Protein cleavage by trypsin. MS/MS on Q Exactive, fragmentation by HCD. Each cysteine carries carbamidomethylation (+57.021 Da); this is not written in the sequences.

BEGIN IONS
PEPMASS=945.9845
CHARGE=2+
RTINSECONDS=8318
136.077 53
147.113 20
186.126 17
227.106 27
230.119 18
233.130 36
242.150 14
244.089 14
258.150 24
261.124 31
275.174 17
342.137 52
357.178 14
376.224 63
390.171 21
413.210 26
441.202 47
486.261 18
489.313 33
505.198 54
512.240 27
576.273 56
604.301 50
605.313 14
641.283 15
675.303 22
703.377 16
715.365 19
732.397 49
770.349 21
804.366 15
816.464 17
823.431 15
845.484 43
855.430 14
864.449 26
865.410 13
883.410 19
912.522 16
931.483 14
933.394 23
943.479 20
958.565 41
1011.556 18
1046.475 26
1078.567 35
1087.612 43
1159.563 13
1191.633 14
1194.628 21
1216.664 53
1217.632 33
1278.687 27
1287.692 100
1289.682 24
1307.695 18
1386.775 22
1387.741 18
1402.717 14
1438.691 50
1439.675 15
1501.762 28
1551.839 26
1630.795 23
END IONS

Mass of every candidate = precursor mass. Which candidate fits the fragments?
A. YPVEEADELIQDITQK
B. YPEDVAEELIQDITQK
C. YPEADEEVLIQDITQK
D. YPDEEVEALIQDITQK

Answer: B (YPEDVAEELIQDITQK). The b and y ion matches total 15 for A, 19 for B, 15 for C and 15 for D.

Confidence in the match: very high, 99%
Labelled peaks: 136.077 (imm. Y); 147.113 (y1); 227.106 (int(PE)); 233.130 (a2); 242.150 (int(IQ)); 258.150 (y2-NH3); 261.124 (b2); 275.174 (y2); 357.178 (int(IQD)); 376.224 (y3); 390.171 (b3); 441.202 (int(PEDV)); 489.313 (y4); 505.198 (b4); 512.240 (int(PEDVA)); 641.283 (int(PEDVAE)); 675.303 (b6); 715.365 (y6-NH3); 732.397 (y6); 845.484 (y7); 855.430 (y15-H2O^2); 864.449 (y15^2); 933.394 (b8); 958.565 (y8); 1046.475 (b9); 1087.612 (y9); 1159.563 (b10); 1216.664 (y10); 1287.692 (y11); 1386.775 (y12)